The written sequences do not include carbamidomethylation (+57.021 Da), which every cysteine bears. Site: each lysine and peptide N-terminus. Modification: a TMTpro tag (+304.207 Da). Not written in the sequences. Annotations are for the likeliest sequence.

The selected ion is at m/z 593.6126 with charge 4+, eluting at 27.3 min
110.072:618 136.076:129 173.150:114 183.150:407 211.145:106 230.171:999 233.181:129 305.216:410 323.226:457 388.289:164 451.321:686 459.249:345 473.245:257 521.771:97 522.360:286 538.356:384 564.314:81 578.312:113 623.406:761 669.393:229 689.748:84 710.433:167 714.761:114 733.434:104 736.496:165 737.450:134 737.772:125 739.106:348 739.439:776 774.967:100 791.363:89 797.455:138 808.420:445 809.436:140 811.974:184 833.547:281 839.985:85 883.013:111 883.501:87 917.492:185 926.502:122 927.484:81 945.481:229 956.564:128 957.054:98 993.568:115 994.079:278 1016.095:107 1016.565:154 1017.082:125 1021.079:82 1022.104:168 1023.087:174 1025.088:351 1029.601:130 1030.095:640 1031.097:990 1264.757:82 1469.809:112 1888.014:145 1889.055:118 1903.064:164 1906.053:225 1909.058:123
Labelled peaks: intact tag = 305.216; y1 = 451.321; y2 = 538.356; y3 = 669.393; y4 = 797.455; y5 = 926.502
Interpretation: FKKEEQMSK (90%)
Modified residues: only the fixed ones | Monoisotopic mass: 2370.4087 Da | Precursor error: +5.3 ppm | Share of listed intensity explained: 13% | Bond coverage: 5 of 8 | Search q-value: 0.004 | Observed mass: 2370.421 Da | Residues the ladder does not order: F1-E4

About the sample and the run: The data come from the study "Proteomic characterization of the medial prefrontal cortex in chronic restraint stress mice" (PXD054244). The sample was sourced from Mus musculus. Digestion was done with trypsin. MS/MS acquired on Orbitrap Fusion Lumos.